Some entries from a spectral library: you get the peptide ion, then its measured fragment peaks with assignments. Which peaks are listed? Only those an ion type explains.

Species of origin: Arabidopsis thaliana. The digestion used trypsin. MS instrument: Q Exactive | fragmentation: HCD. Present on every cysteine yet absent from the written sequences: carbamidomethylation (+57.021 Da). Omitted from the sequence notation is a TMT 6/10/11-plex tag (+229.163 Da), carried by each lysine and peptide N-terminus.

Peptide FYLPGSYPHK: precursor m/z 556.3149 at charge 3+
136.075:100% immonium Y
376.274:84% y1+
653.383:82% b3+
257.170:72% y2++
230.169:66% intact tag
610.385:61% y3+
540.299:58% b2+
110.071:53% immonium H
513.333:51% y2+
305.696:42% y3++
894.489:21% b6+
807.455:19% b5+
235.118:17% int PH
120.080:15% immonium F
866.493:14% a6+
876.475:13% b6-H2O+
625.391:12% a3+
155.081:11% int PG
242.112:10% int PGS
224.102:10% int PGS-H2O
512.304:8% a2+
207.123:6% int PH-CO
1014.562:5% y7+
349.242:5% a1+
1029.549:5% a7+
1057.547:5% b7+
1015.549:4% y7+ isotope
592.374:4% y3-H2O+
Posterior probability: 99%

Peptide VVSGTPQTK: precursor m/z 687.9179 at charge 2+
230.169:100% intact tag
702.431:48% y4+
329.237:42% b1+
673.403:27% b5+
947.531:25% y7+
301.243:22% a1+
376.273:21% y1+
1046.590:19% y8+
428.305:17% b2+
477.327:13% y2+
645.417:11% a5+
678.917:10% parent-H2O++
515.339:9% b3+
572.360:8% b4+
860.504:7% y6+
655.399:4% b5-H2O+
Posterior probability: 99%